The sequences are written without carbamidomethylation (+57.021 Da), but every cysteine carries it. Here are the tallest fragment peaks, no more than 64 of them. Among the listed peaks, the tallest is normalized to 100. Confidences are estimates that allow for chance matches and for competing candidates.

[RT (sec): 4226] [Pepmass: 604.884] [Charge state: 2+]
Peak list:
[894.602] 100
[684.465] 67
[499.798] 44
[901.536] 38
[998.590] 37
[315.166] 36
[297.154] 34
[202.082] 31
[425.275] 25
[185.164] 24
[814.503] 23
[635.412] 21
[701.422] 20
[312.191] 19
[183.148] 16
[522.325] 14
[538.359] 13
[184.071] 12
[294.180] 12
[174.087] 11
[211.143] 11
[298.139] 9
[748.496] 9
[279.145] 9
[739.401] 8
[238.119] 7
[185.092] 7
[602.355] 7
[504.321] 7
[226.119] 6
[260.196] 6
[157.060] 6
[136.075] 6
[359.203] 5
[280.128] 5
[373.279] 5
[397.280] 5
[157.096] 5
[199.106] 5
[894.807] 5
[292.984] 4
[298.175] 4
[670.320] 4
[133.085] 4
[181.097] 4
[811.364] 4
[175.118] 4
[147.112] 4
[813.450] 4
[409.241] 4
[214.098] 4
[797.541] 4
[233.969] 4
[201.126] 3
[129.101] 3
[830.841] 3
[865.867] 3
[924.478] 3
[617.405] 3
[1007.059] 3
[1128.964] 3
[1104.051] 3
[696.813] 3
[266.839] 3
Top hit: NSIPIPTIIIK
How sure: confident
Chemical formula: C57H101N13O15
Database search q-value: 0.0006
From protein: SH3 and multiple ankyrin repeat domains protein 1 (Shank1, D3YZU1)
Location: 1158-1168
Protein's organism: Mus musculus
Measured neutral mass: 1207.753 Da
Stretches of unproven order: N1-S2, P6-I8
Fragment assignments: y1 147.112 | y2 260.196 | y3 373.279 | y6 684.465 | y7 797.541 | y8 894.602 | b2 202.082 | b3 315.166 | y1-H2O 129.101 | b2-H2O 184.071 | b3-H2O 297.154 | b3-NH3 298.139 | a2 174.087 | int. IPT-H2O 294.180 | int. SIP 298.175 | int. IPT 312.191 | int. PIPT 409.241 | int. IPTI 425.275 | int. PIPTI 522.325 | int. PTIII 538.359 | int. PIPTII 635.412
Probably mixed in: VLPSIVNEVLK [z=2] - y6 701.422 | y7 814.503 | y8 901.536 | y9 998.590

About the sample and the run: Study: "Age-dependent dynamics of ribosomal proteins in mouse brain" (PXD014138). Species sampled: Mus musculus. Recorded for this sample: strain: CD-1 IGS. The protein sample was treated with trypsin for digestion. Data were collected on Orbitrap Fusion.